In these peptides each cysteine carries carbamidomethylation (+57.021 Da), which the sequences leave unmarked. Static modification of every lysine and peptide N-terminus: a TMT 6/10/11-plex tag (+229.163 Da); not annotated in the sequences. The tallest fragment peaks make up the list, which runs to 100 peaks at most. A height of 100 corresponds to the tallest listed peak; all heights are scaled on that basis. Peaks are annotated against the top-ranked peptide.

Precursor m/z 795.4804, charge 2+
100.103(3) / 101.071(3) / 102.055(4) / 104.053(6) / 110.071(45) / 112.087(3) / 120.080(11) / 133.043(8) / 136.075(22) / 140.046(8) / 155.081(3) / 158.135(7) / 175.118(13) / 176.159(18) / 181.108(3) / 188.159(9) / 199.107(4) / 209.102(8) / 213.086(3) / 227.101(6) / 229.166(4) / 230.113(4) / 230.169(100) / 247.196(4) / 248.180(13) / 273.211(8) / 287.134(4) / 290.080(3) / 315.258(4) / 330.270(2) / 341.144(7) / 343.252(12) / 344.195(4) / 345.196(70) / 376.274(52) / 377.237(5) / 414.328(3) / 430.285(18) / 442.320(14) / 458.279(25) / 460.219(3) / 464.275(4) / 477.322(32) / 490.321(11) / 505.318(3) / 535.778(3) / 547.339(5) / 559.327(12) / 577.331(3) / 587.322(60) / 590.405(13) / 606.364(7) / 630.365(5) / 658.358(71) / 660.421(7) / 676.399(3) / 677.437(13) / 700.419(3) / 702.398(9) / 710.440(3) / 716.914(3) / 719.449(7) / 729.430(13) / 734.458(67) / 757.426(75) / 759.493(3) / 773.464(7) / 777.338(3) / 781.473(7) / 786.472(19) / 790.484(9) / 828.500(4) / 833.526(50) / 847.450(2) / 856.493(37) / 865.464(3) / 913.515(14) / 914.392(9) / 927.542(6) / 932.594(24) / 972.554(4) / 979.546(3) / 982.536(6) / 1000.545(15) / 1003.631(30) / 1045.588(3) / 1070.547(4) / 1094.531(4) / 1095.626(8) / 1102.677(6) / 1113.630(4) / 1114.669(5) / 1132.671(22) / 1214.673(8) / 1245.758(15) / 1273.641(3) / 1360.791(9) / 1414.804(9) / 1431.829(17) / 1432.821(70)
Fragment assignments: 102.055 Imm-E, 230.169 tag ion, 345.196 b1, 376.274 y1, 430.285 a2, 458.279 b2, 477.322 y2, 559.327 a3, 587.322 b3, 590.405 y3, 630.365 a4, 658.358 b4, 677.437 y4, 729.430 a5, 734.458 y5, 757.426 b5, 786.472 precursor-H2O^2, 828.500 a6, 833.526 y6, 856.493 b6, 913.515 b7, 932.594 y7, 972.554 a8, 982.536 b8-H2O, 1000.545 b8, 1003.631 y8, 1095.626 b9-H2O, 1113.630 b9, 1114.669 y9-H2O, 1132.671 y9, 1214.673 b10, 1245.758 y10
Rank 1: DIEAVVGSLTK
ID confidence: 99%
PTMs: only the fixed ones
Molecular formula: C65[13C]8H126N14[15N]2O22
Explained intensity: 63%
Backbone bonds with an ion: 10 of 10
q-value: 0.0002
Protein: Anamorsin homolog (v1g167244, A7S710)

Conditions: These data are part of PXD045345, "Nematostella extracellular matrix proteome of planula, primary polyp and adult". organism=Nematostella vectensis. Experimental condition: material: decellularized mesoglea (extracellular matrix). Protease used: trypsin. Acquired on Q Exactive.